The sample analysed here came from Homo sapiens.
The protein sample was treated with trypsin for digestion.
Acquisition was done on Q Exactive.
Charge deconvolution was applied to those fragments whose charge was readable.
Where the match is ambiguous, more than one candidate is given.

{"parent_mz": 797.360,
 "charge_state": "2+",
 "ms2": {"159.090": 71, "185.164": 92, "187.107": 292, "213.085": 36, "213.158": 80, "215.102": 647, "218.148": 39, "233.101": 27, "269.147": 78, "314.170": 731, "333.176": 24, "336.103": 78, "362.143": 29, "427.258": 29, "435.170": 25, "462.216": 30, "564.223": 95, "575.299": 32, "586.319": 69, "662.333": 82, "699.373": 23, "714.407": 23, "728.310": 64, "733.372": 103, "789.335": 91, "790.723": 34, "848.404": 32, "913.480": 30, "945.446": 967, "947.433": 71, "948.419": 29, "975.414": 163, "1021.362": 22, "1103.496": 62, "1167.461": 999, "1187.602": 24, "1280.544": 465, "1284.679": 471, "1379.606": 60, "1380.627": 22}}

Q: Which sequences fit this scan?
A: DVVIC[+119.0041]PDASLEDAK (0.90)

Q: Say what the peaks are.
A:
y2	218.15
y3	333.18
y4	462.22
y5	575.30
y6	662.33
y7	733.37
y8	848.40
y9	945.45
y10	1167.46
y11	1280.54
y12	1379.61
b2	215.10
b3	314.17
b4	427.26
b6-H2O	728.31
a2	187.11
internal VI-CO	185.16
internal PD	213.09
internal VI	213.16
internal IC[+119.0041]	336.10
internal VIC[+119.0041]	435.17

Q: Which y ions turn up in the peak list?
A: y2, y3, y4, y5, y6, y7, y8, y9, y10, y11 and y12.

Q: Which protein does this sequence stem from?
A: Parkinson disease protein 7 (PARK7, Q99497), residues 49 to 62.

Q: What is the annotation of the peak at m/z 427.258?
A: For m/z 427.258, the assignment is b4: the first 4 residues (DVVI), charge 1+.

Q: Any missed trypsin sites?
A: No missed sites.